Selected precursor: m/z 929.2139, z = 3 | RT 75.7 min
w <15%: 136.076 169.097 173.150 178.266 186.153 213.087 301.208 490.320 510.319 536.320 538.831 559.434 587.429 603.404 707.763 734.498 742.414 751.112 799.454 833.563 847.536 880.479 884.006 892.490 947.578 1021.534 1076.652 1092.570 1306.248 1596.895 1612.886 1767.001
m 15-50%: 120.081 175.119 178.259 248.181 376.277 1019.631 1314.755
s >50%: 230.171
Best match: (tmt)-K(tmt)FVADGIFK(tmt)AELNEFLTR (firm, 99%)
Mods: a TMT 6/10/11-plex tag on the N-terminus, a TMT 6/10/11-plex tag on K1 and a TMT 6/10/11-plex tag on K9; Elemental formula: C122[13C]12H212N27[15N]3O33; Monoisotopic mass: 2784.6147 Da; Mass error: +1.9 ppm; Share of listed intensity explained: 57%; Backbone bonds with an ion: 11 of 17; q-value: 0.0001; Order not shown by the fragments: A4-D5, F8-K9, L12-E14, F15-T17
Peaks accounted for:
| m/z | ion |
|---|---|
| 120.081 | immonium F |
| 175.119 | y1+ |
| 230.171 | whole tag |
| 510.319 | b5++ |
| 536.320 | y4+ |
| 538.831 | b6++ |
| 559.434 | a1+ |
| 587.429 | b1+ |
| 734.498 | b2+ |
| 833.563 | b3+ |
| 847.536 | b9++ |
| 884.006 | y13++ |
| 892.490 | y7+ |
| 947.578 | b11++ |
| 1019.631 | b5+ |
| 1021.534 | y8+ |
| 1076.652 | b6+ |
| 1092.570 | y9+ |
| 1596.895 | y11+ |
| 1767.001 | y13+ |

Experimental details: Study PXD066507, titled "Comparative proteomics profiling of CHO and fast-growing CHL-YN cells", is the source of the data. Organism of origin: Cricetulus griseus. Conditions of this sample: tmt channels: CHO-K1-IgG cells, CHL-YN-IgG cells, lung tissue (triplicates); fraction: 24. Protease for the digest: trypsin. Recorded with HCD fragmentation (instrument: Orbitrap Fusion Lumos).